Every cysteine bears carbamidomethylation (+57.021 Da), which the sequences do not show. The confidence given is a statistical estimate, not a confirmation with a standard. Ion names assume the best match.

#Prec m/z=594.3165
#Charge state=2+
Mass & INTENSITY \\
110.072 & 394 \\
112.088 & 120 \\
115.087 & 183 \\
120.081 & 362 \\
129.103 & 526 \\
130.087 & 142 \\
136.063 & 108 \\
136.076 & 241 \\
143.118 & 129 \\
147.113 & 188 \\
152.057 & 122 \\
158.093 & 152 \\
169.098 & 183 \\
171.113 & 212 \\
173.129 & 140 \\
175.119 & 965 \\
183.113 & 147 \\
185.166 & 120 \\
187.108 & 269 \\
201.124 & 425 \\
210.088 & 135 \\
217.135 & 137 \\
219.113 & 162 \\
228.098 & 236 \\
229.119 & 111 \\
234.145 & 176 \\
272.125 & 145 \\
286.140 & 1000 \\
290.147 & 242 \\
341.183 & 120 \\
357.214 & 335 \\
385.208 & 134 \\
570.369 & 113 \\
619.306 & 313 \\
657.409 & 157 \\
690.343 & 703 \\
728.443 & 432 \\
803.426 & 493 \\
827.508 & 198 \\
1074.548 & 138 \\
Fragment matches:
112.09 Imm-R-NH3
143.12 a2
158.09 y1-NH3
171.11 b2
173.13 SL-CO internal
175.12 y1
183.11 SL-H2O internal
201.12 SL internal
272.13 GDV internal
286.14 b3
290.15 y2
357.21 a4
385.21 b4
619.31 y5
690.34 y6
803.43 y7
1074.55 y10
Rank 1: LGDVIASLEDR (very high, 99%)
Modifications: none; Calculated monoisotopic mass: 1186.6194 Da; Share of listed intensity explained: 55%; Bonds covered: 8 of 10; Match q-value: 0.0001; Source protein: Adenylate kinase (adk-1, Q9HE76); Location: 11-21

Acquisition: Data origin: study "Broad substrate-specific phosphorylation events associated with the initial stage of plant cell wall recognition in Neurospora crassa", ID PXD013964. Source species: Neurospora crassa. Enzyme: trypsin. The instrument used was Q Exactive.